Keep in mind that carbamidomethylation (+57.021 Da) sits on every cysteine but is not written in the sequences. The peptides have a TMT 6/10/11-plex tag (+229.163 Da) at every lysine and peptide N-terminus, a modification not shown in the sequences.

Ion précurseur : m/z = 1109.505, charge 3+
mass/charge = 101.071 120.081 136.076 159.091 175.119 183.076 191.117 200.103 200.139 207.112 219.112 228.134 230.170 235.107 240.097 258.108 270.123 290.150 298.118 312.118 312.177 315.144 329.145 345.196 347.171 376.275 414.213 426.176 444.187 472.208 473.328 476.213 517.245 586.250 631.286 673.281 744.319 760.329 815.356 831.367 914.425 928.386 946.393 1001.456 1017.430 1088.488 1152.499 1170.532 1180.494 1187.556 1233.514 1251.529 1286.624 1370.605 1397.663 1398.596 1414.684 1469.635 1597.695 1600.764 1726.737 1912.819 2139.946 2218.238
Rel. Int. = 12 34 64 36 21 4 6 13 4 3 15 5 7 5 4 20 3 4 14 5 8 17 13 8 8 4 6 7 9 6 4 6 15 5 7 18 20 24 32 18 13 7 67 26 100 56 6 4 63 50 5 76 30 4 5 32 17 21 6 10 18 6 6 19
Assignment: DGDNEADAYAFAQEWQVVSSVAASNCHR
Estimated probability: 99%
Modifications: only the fixed ones | Elemental formula: C138[13C]4H209N40[15N]O50S | Monoisotopic mass: 3325.4897 Da | Share of listed intensity explained: 95% | Cleavages seen: 26 of 27 | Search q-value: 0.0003 | Order taken from the database: G2-D3
Annotated peaks:
y1	175.119
y2	312.177
y3	472.208
y4	586.250
y5	673.281
y6	744.319
y7	815.356
y8	914.425
y9	1001.456
y10	1088.488
y11	1187.556
y12	1286.624
y13	1414.684
y14	1600.764
b1	345.196
b3	517.245
b4	631.286
b5	760.329
b6	831.367
b7	946.393
b8	1017.430
b9	1180.494
b10	1251.529
b11	1398.596
b12	1469.635
b13	1597.695
b14	1726.737
b15	1912.819
b17	2139.946
y11-17	1170.532
y13-17	1397.663
b7-18	928.386
b10-18	1233.514
a9	1152.499
a11	1370.605
AF-28 internal	191.117
AQ internal	200.103
QV-28 internal	200.139
AY-28 internal	207.112
AF internal	219.112
QV internal	228.134
AY internal	235.107
QE-18 internal	240.097
QE internal	258.108
AFA internal	290.150
WQ internal	315.144
AQE internal	329.145
FAQ internal	347.171
WQV internal	414.213
QEW-18 internal	426.176
QEW internal	444.187
FAQE internal	476.213
imm(Q)	101.071
imm(F)	120.081
imm(Y)	136.076
imm(W)	159.091
intact tag	230.170

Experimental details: Sampled organism(s): Nematostella vectensis. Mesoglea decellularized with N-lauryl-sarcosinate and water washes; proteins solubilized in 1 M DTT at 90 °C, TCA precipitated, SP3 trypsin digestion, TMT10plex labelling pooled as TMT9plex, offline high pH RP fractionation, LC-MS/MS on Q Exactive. Sample details: material: decellularized mesoglea (extracellular matrix). enzyme=trypsin. The data come from Q Exactive.